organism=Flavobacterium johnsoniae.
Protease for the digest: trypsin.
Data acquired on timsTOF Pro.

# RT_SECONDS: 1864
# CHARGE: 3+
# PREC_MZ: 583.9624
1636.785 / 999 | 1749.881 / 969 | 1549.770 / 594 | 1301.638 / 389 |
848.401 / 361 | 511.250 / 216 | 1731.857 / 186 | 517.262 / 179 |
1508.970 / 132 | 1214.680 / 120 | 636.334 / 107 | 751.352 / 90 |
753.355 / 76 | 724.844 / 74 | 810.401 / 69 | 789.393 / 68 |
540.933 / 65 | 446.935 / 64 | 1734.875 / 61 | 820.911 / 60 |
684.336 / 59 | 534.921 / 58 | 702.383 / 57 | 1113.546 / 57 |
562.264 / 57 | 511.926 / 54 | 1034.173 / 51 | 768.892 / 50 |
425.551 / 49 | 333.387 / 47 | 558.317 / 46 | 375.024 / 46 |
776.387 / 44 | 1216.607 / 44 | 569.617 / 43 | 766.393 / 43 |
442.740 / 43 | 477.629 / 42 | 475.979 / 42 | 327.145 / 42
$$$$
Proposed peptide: LSTFSHTKPDQWFR (confident, 99%)
PTMs: none
Formula: C81H116N22O22
Mass error: +1.1 ppm
Intensity explained: 62%
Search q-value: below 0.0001
Protein match: Uncharacterized protein (Fjoh_3668, A5FDN3)
Organism: Flavobacterium johnsoniae
Precursor neutral mass: 1748.865 Da
Fragment assignments: 442.740 [b8-H2O^2], 636.334 [y4], 724.844 [y11^2], 751.352 [y5], 848.401 [y6], 1301.638 [y10], 1549.770 [y12], 1636.785 [y13], 1749.881 [parent]